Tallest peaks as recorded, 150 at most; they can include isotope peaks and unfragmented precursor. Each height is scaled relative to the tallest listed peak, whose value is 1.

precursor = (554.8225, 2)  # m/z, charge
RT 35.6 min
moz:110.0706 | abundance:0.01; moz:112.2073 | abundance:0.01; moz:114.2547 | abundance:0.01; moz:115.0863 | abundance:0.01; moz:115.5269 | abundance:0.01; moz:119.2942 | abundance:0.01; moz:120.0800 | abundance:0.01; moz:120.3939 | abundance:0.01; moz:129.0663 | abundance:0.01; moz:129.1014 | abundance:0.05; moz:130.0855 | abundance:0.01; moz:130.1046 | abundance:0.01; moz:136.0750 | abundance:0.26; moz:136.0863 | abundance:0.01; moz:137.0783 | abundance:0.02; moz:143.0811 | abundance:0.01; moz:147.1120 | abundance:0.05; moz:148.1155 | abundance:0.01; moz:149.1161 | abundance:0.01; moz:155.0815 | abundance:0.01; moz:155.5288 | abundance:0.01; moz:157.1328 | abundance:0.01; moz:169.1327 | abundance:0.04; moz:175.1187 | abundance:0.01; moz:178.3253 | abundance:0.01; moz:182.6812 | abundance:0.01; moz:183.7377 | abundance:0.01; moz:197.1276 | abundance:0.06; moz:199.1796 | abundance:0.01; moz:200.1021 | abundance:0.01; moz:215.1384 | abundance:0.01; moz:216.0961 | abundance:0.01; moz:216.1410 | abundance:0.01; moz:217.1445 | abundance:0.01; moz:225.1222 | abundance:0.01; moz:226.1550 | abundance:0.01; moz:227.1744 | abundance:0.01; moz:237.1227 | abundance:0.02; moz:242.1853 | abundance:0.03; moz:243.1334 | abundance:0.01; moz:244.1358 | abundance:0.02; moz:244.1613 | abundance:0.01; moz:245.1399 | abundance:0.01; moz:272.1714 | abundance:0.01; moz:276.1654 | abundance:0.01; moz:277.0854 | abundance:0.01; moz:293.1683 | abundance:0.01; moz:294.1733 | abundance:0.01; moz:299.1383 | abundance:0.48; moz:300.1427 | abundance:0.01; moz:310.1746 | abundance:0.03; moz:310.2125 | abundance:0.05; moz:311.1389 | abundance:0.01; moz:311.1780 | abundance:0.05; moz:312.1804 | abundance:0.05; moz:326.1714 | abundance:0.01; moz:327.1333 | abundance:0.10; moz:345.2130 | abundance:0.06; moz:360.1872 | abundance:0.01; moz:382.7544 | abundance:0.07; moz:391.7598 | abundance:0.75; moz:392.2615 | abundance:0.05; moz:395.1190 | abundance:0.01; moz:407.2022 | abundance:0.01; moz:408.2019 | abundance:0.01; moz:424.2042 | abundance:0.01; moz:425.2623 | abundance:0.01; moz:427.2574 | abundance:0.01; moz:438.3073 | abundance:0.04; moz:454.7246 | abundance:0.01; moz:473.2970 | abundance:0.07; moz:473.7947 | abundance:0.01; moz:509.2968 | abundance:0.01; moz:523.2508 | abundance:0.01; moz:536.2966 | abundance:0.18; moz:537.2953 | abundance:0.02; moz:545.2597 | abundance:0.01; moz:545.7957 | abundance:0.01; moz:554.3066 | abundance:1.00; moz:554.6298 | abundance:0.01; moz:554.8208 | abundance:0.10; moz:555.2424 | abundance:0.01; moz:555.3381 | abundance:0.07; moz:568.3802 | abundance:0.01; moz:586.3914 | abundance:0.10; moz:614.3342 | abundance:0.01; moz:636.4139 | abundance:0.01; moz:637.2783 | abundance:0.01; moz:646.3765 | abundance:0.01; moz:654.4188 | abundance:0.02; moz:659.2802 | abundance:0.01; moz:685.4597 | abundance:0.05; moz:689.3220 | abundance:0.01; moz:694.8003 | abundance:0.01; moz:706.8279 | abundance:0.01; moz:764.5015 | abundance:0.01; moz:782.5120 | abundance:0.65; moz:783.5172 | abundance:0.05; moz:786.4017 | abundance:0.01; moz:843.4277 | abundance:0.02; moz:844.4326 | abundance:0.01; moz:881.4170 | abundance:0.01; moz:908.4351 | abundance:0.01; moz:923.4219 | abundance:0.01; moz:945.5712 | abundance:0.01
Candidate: YYPVLKPTK, 0.99
Chemical formula: C55H85N11O13 | Bonds covered: 6 of 8 | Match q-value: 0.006 | Neutral mass: 1107.630 Da | Order not fixed by the main ion series: L5-K6, P7-T8
What each peak is:
m/z 129.1014: y1-H2O
m/z 130.0855: y1-NH3
m/z 130.1046: y1-H2O M+1
m/z 136.0750: imm(Y)
m/z 137.0783: imm(Y) M+1
m/z 147.1120: y1
m/z 148.1155: y1 M+1
m/z 169.1327: int. PV-CO
m/z 197.1276: int. PV
m/z 226.1550: int. KP
m/z 242.1853: int. LK
m/z 299.1383: a2
m/z 300.1427: a2 M+1
m/z 310.2125: int. PVL
m/z 327.1333: b2
m/z 345.2130: y3
m/z 382.7544: y7-H2O 2+
m/z 391.7598: y7 2+
m/z 392.2615: y7 2+ M+1
m/z 438.3073: int. PVLK
m/z 523.2508: b4
m/z 554.8208: precursor 2+
m/z 568.3802: y5-H2O
m/z 586.3914: y5
m/z 685.4597: y6
m/z 764.5015: y7-H2O
m/z 782.5120: y7
m/z 783.5172: y7 M+1
m/z 945.5712: y8

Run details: The study's record names Yarrowia lipolytica and Rhodotorula toruloides. Recorded for this sample: strain: IFO0880; material: cells; method: label-free data-dependent acquisition, Orbitrap Fusion Lumos. Proteins were digested with trypsin. The fragmentation method was HCD.